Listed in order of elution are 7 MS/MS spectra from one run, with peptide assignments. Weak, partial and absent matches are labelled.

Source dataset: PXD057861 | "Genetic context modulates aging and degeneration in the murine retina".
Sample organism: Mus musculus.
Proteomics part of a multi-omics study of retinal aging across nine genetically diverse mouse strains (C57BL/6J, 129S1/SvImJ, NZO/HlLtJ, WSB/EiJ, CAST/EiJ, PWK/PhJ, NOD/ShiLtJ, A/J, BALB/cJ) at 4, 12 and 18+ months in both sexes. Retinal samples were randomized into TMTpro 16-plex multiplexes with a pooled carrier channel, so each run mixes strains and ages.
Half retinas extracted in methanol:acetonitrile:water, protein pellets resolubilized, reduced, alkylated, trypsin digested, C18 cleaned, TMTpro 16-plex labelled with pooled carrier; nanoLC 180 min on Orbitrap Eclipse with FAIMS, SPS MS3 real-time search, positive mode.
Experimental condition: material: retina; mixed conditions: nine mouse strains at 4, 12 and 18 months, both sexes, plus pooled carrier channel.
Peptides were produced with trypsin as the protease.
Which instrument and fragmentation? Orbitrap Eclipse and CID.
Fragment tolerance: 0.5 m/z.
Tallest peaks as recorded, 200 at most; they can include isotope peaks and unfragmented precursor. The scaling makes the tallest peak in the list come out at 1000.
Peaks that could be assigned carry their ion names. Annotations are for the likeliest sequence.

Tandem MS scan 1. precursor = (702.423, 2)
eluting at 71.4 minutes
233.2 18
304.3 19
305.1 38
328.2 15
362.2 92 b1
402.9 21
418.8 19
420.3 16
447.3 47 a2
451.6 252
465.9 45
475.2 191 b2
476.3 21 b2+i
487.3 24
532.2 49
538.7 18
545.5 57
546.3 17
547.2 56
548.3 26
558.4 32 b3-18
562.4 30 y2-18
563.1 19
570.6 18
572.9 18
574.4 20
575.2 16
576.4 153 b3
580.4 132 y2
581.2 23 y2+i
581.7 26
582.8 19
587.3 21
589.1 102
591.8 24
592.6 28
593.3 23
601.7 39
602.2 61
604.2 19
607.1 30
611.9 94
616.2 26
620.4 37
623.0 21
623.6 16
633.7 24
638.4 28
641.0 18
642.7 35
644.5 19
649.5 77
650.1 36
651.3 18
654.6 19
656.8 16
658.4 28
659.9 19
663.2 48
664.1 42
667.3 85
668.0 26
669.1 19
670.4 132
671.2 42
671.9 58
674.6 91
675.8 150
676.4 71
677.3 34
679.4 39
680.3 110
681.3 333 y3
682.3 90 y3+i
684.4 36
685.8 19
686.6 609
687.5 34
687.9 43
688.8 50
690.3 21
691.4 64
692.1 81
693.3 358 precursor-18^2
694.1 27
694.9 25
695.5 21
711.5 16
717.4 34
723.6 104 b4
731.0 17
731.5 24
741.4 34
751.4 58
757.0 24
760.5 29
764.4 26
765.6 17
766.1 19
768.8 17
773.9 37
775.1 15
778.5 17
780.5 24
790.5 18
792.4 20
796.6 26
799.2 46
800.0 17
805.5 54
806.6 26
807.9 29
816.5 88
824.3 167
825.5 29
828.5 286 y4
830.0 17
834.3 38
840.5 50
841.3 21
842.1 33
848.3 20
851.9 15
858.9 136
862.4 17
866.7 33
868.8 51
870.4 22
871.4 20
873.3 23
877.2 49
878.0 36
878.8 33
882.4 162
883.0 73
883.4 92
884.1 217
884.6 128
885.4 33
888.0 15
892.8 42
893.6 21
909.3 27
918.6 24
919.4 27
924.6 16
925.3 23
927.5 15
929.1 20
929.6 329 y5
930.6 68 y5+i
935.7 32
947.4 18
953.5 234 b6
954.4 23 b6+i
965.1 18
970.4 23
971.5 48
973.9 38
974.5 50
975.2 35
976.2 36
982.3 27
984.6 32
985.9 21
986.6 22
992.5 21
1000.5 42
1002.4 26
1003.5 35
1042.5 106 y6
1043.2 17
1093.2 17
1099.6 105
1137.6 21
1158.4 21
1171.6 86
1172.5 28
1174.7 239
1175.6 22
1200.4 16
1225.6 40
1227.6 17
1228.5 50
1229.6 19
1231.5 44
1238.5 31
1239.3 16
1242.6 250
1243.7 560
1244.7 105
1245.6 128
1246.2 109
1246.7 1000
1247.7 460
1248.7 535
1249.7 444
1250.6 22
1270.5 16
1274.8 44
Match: [TMTpro]-GLTFTEK[TMTpro] - 0.99
PTMs: a TMTpro tag on the N-terminus and a TMTpro tag on K7 | Theoretical neutral mass: 1402.8317 Da | Share of listed intensity explained: 19% | Bonds covered: 6 of 6

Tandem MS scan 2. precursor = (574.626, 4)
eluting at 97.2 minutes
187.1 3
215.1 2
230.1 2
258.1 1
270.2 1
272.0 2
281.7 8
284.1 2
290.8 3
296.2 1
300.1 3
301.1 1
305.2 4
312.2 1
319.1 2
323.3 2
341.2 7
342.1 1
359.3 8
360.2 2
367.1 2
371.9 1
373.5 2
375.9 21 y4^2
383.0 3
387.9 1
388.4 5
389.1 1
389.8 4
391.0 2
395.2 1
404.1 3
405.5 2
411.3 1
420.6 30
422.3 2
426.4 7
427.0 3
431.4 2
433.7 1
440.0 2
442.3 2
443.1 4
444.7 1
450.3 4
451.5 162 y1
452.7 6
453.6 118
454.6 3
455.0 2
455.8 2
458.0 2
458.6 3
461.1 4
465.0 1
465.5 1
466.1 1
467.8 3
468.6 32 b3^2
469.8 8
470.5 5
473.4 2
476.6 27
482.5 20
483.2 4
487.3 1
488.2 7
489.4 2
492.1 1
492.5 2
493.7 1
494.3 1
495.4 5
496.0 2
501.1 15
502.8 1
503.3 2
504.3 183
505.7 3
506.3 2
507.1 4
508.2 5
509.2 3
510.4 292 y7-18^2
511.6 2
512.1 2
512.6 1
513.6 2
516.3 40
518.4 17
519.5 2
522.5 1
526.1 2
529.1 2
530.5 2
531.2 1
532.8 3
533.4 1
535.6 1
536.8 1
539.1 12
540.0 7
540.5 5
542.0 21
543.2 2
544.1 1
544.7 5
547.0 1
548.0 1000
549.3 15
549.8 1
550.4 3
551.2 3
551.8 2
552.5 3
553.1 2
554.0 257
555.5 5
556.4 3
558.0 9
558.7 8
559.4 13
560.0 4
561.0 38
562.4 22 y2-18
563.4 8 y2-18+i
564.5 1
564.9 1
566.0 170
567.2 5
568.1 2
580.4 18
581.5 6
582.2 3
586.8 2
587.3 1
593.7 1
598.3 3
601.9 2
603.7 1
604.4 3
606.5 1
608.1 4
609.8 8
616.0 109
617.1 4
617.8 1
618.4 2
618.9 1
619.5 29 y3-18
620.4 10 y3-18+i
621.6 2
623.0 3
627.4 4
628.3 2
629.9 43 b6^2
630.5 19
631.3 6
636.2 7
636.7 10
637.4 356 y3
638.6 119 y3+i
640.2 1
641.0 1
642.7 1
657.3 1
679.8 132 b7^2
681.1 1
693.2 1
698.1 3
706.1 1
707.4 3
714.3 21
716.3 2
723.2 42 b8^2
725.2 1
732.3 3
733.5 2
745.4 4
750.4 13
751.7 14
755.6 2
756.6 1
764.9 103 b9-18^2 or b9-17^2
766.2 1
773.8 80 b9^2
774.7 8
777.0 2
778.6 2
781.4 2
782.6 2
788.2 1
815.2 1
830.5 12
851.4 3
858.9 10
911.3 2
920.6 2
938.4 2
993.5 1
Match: [TMTpro]-VVK[TMTpro]PLLVSTLGEK[TMTpro] - 0.99
PTMs: a TMTpro tag on the N-terminus, a TMTpro tag on K3 and a TMTpro tag on K13 | Theoretical neutral mass: 2294.4759 Da | Share of listed intensity explained: 36% | Bonds covered: 7 of 12

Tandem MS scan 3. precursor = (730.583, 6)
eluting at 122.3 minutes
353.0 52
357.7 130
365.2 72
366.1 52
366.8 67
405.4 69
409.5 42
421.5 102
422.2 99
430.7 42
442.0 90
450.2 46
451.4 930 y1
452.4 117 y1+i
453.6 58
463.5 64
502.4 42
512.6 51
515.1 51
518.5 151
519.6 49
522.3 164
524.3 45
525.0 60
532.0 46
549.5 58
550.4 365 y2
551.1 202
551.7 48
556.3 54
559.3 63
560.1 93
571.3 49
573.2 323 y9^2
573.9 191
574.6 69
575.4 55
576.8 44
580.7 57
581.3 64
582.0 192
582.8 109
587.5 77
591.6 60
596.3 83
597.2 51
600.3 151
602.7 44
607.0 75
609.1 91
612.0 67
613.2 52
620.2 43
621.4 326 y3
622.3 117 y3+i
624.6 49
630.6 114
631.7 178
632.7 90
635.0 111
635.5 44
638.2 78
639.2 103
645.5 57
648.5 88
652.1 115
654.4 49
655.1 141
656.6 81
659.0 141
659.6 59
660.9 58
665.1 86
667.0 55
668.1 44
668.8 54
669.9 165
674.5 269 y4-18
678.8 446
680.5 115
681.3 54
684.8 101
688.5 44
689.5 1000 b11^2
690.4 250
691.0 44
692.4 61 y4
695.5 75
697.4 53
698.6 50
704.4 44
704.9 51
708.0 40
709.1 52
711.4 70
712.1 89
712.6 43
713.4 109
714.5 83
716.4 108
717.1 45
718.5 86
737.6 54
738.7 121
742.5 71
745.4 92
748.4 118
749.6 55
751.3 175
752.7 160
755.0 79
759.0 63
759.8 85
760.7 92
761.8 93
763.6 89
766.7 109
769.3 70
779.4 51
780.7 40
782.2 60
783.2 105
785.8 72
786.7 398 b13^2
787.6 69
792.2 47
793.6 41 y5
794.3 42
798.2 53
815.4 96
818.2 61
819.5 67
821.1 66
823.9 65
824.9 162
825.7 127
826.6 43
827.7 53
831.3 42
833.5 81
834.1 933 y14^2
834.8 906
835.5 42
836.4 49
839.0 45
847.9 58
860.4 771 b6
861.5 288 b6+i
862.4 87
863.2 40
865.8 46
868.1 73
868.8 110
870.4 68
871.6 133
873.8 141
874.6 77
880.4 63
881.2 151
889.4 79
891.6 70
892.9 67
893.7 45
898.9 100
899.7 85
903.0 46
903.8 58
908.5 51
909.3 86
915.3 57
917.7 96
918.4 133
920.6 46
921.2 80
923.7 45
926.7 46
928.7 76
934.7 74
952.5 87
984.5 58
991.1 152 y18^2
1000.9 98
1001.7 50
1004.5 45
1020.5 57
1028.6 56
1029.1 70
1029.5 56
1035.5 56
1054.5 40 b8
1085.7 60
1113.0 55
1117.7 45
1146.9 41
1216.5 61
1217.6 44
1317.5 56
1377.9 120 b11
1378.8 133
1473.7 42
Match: [TMTpro]-ASPATQPPPLLPPSTPGPDATVVGSAPTPLLPPSATAAVK[TMTpro] picked at isotope +1 - 0.90
PTMs: a TMTpro tag on the N-terminus and a TMTpro tag on K40 | Theoretical neutral mass: 4376.4492 Da | Share of listed intensity explained: 29% | Bonds covered: 12 of 39

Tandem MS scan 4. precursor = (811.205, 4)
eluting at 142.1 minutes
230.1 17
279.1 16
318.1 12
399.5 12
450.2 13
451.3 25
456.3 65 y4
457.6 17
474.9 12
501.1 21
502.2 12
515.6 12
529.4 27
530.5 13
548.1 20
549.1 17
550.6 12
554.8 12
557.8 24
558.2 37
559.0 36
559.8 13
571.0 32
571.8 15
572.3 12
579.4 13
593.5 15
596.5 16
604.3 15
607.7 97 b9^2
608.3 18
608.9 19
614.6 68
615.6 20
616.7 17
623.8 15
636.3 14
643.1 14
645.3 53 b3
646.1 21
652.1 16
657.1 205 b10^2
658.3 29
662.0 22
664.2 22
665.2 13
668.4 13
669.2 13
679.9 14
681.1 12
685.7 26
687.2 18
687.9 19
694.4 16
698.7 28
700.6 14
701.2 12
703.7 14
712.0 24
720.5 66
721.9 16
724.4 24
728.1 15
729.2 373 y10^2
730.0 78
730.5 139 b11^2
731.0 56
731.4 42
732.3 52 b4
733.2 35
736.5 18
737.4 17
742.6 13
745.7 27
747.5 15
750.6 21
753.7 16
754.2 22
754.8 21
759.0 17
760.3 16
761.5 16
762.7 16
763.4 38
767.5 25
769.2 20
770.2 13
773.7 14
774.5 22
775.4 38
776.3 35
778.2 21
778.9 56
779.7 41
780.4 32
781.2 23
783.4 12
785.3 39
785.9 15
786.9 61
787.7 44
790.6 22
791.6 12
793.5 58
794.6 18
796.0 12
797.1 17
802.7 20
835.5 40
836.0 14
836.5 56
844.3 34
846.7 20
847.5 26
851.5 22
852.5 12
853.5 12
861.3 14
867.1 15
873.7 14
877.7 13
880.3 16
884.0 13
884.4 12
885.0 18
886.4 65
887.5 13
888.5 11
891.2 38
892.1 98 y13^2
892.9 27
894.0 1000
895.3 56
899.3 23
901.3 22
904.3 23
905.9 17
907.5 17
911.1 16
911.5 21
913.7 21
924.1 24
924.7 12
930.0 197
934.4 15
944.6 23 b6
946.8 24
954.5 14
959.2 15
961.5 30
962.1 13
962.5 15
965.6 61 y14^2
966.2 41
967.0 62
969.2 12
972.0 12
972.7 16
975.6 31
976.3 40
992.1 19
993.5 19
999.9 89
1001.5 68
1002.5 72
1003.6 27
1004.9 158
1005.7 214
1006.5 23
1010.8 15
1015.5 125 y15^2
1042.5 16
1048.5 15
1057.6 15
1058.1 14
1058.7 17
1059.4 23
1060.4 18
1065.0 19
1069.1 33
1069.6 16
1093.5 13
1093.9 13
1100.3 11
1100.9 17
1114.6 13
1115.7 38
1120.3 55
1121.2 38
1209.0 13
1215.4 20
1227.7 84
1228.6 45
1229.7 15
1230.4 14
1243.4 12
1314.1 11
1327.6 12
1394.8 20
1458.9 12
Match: [TMTpro]-NLISPDLGVVFLNVPENLK[TMTpro]DPEPN - 0.99
PTMs: a TMTpro tag on the N-terminus and a TMTpro tag on K19 | Theoretical neutral mass: 3240.7891 Da | Share of listed intensity explained: 18% | Bonds covered: 8 of 23

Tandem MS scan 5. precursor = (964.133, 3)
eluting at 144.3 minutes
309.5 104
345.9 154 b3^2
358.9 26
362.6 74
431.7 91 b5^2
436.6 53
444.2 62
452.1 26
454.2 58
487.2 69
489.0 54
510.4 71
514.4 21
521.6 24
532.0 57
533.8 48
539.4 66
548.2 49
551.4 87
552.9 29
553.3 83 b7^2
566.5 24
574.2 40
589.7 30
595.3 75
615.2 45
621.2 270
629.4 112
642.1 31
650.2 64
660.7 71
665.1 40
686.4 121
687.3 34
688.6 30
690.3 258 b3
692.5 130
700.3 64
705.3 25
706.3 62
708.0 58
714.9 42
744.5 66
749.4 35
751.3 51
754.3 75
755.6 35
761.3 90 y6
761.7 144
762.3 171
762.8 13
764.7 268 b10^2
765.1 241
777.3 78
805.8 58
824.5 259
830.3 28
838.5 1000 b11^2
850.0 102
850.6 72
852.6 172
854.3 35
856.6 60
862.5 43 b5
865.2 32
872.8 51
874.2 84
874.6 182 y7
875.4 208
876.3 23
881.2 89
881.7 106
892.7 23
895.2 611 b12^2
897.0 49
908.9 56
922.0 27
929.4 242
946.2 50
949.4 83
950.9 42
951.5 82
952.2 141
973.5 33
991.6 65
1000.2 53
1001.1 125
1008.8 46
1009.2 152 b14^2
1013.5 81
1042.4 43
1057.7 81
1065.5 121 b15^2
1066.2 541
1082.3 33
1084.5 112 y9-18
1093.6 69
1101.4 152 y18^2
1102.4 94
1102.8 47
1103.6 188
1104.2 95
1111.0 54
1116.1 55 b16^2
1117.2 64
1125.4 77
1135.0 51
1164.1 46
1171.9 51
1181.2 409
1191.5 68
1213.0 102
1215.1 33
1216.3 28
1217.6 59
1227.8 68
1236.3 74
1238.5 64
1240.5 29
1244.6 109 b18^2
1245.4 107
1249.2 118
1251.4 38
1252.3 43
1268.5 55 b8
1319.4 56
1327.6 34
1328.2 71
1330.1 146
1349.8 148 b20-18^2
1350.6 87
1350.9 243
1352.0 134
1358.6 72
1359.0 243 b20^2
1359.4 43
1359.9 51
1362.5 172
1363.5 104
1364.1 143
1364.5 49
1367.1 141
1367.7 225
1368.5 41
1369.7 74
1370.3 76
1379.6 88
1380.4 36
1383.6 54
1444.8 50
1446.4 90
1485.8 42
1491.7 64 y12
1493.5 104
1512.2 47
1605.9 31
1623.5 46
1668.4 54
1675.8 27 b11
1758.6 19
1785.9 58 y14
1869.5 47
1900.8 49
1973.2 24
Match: [TMTpro]-NRN[Deamidated]GDENYMEFLEVLTEQLDR - 0.80; or [TMTpro]-N[Deamidated]RNGDENYMEFLEVLTEQLDR - 0.15

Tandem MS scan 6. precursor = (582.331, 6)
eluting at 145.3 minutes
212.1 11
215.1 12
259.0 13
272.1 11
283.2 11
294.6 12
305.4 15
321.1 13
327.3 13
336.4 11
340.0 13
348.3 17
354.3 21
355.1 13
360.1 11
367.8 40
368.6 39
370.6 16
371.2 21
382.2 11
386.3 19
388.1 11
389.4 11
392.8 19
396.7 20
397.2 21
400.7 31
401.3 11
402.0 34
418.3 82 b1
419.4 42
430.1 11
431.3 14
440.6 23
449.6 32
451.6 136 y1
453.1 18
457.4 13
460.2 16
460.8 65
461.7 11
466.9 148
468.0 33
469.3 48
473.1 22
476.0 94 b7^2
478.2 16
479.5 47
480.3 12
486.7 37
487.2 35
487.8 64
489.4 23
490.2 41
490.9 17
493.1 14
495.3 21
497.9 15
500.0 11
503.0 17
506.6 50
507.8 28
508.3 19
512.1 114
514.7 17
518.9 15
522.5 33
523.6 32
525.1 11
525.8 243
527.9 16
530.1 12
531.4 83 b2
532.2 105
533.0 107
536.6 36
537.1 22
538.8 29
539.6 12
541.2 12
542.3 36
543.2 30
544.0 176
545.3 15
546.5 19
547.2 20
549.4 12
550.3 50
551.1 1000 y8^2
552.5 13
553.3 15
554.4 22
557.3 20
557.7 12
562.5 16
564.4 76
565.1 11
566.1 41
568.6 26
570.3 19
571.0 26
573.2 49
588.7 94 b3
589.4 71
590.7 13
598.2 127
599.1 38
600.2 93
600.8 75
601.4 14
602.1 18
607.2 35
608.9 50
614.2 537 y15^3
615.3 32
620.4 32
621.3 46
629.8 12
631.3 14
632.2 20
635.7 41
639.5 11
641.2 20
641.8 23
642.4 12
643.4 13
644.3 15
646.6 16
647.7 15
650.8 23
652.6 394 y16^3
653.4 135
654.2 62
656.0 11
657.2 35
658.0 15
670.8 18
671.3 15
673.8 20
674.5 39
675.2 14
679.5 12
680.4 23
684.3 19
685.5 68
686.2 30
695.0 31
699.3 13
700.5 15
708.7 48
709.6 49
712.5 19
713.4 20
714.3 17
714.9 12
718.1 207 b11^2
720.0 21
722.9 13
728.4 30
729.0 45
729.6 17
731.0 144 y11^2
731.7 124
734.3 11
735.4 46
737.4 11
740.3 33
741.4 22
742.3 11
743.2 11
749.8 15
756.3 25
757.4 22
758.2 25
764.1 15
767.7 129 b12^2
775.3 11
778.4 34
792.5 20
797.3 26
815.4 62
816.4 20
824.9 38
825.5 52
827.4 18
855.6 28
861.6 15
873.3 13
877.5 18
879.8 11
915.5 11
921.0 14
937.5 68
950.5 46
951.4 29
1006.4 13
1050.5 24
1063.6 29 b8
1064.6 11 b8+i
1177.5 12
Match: [TMTpro]-IIGFGSALLEEVDPNPANFVGAGIIHTK[TMTpro] picked at isotope +1 - 0.98
PTMs: a TMTpro tag on the N-terminus and a TMTpro tag on K28 | Theoretical neutral mass: 3486.9372 Da | Share of listed intensity explained: 34% | Bonds covered: 11 of 27

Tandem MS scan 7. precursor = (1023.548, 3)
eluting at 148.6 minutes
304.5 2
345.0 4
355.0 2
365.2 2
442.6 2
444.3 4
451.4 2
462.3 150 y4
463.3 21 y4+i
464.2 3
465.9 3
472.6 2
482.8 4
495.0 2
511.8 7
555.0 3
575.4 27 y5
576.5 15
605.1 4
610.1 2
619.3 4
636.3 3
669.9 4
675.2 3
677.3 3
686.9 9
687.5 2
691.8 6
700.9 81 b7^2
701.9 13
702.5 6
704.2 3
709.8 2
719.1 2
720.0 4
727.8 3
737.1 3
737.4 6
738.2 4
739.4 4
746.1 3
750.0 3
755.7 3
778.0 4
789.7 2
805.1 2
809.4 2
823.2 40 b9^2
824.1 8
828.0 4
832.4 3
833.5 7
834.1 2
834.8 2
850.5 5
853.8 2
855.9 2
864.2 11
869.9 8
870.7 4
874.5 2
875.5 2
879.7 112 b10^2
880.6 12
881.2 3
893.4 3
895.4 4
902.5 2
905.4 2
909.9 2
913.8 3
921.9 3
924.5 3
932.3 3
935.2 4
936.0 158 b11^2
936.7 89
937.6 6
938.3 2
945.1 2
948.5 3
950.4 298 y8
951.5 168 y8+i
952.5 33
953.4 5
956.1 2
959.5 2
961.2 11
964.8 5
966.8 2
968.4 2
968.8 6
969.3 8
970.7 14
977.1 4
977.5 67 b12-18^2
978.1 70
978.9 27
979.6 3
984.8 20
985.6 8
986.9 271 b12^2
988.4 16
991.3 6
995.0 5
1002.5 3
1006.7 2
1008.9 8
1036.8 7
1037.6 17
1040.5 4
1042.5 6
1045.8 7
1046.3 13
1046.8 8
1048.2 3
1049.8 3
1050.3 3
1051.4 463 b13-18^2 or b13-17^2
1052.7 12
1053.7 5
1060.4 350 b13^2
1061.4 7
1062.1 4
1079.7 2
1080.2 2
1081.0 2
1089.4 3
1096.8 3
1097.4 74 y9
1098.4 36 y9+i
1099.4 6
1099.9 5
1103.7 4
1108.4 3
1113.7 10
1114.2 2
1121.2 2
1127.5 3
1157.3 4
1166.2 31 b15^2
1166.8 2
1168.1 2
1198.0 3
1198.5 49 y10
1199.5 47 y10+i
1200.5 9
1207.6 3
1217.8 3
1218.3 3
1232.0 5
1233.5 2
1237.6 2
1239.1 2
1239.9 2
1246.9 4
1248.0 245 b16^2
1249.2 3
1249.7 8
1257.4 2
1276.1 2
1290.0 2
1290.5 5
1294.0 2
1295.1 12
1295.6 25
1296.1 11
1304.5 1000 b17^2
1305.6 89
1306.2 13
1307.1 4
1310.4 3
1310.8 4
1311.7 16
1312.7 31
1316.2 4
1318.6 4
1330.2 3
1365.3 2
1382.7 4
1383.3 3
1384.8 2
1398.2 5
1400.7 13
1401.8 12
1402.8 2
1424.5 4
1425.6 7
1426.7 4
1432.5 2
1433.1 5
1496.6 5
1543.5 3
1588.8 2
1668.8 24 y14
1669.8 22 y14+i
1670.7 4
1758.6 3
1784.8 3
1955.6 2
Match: [TMTpro]-K[TMTpro]LGDNTYPFLLTFPDYLPC[Carbamidomethyl]SV - 0.90
PTMs: a TMTpro tag on the N-terminus, a TMTpro tag on K1 and carbamidomethylation on C19 | Theoretical neutral mass: 3067.6226 Da | Share of listed intensity explained: 76% | Bonds covered: 9 of 20